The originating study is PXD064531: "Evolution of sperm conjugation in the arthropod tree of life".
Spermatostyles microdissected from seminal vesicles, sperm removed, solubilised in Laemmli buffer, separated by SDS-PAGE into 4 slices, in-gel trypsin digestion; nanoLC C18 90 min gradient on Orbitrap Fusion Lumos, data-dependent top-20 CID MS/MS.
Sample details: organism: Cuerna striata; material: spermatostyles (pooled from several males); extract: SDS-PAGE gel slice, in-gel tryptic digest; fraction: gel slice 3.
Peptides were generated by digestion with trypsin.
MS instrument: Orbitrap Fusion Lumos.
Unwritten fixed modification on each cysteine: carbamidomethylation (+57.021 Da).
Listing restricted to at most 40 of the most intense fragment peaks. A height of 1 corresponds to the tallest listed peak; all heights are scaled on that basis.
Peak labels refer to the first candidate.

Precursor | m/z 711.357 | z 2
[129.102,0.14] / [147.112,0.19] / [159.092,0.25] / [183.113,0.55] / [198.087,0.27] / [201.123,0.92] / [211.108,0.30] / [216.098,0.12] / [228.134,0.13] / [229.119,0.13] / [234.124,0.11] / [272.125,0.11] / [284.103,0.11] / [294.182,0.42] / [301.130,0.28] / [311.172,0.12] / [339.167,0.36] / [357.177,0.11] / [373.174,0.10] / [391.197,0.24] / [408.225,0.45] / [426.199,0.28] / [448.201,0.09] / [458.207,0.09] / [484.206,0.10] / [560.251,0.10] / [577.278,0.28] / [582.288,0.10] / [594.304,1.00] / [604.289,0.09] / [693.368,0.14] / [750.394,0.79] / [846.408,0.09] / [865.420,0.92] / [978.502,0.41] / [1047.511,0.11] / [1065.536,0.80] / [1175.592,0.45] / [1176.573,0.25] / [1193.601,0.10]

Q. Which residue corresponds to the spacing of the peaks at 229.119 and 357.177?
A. For a gap of 128.058, the match is glutamine (Q), with residue mass 128.059.

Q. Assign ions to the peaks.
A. y1 +K at 147.112 | y2 +F at 294.182 | y3 +N at 408.225 | y4 +W at 594.304 | y5 +V at 693.368 | y6 +G at 750.394 | y7 +D at 865.420 | y8 +L at 978.502 | y9 +S at 1065.536 | y10 +Q at 1193.601 | b2 +EV at 229.119 | b3 +Q at 357.177 | y1-H2O at 129.102 | y3-NH3 at 391.197 | y4-NH3 at 577.278 | y10-H2O at 1175.592 | y10-NH3 at 1176.573 | b2-H2O at 211.108 | b3-H2O at 339.167 | b4-H2O at 426.199 | a2 at 201.123 | QS-H2O internal at 198.087 | QS internal at 216.098 | VQ internal at 228.134 | DGV internal at 272.125 | WN internal at 301.130 | SLDG internal at 373.174 | WNF internal at 448.201 | DGVW internal at 458.207 | W immonium at 159.092

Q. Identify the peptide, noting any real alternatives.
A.
1. EVQSLDGVWNFK: 0.99

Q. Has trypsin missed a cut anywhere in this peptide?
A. There are none.

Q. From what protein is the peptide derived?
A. Beta-glucuronidase (g.39279, A0A1B6FKQ2, Cuerna arida), residues 61 to 72.

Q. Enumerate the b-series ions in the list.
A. b2 and b3.

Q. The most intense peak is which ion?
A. What appears at m/z 594.304 is y4, namely the last 4 residues (WNFK), charge 1+.